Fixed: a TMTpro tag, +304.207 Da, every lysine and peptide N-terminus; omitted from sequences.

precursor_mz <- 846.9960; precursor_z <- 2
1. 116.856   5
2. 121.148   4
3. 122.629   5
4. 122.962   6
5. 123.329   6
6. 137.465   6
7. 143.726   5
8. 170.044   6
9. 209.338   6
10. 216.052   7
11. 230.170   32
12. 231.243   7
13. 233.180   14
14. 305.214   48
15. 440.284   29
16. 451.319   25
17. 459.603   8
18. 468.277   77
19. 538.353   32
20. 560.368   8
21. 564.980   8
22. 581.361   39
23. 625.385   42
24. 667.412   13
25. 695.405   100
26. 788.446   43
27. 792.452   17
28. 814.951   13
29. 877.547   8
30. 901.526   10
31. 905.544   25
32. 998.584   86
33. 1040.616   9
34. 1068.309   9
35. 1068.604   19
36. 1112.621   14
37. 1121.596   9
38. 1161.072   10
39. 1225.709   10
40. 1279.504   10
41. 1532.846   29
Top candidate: YLNPLYSSK
Probability correct: 99%
Molecular formula: C67[13C]14H127N13[15N]4O21
Monoisotopic mass: 1691.9744 Da
Error: +1.8 ppm
Matched intensity: 75%
Backbone bonds with an ion: 8 of 8
Source protein: Phosphatidylinositol-3,5-bisphosphate 3-phosphatase MTMR6 (Mtmr6, Q8VE11)
Residues: 468-476
Species: Mus musculus
Order taken from the database: none
Explained peaks:
1. 116.856   5 "unknown"
2. 121.148   4 "unknown"
3. 122.629   5 "unknown"
4. 122.962   6 "unknown"
5. 123.329   6 "unknown"
6. 137.465   6 "unknown"
7. 143.726   5 "unknown"
8. 170.044   6 "unknown"
9. 209.338   6 "unknown"
10. 216.052   7 "unknown"
11. 230.170   32 "unknown"
12. 231.243   7 "unknown"
13. 233.180   14 "unknown"
14. 305.214   48 "intact tag"
15. 440.284   29 "a1"
16. 451.319   25 "y1"
17. 459.603   8 "unknown"
18. 468.277   77 "b1"
19. 538.353   32 "y2"
20. 560.368   8 "unknown"
21. 564.980   8 "unknown"
22. 581.361   39 "b2"
23. 625.385   42 "y3"
24. 667.412   13 "a3"
25. 695.405   100 "b3"
26. 788.446   43 "y4"
27. 792.452   17 "b4"
28. 814.951   13 "unknown"
29. 877.547   8 "a5"
30. 901.526   10 "y5"
31. 905.544   25 "b5"
32. 998.584   86 "y6"
33. 1040.616   9 "a6"
34. 1068.309   9 "unknown"
35. 1068.604   19 "b6"
36. 1112.621   14 "y7"
37. 1121.596   9 "unknown"
38. 1161.072   10 "unknown"
39. 1225.709   10 "y8"
40. 1279.504   10 "unknown"
41. 1532.846   29 "unknown"

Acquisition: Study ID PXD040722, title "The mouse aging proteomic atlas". Organism of origin: Mus musculus. Conditions of this sample: strain: C57BL/6J; genotype: wild type; mixed in run: ages 6, 15, 24 and 30 months. Proteolysis: trypsin. Source instrument: Orbitrap Fusion Lumos.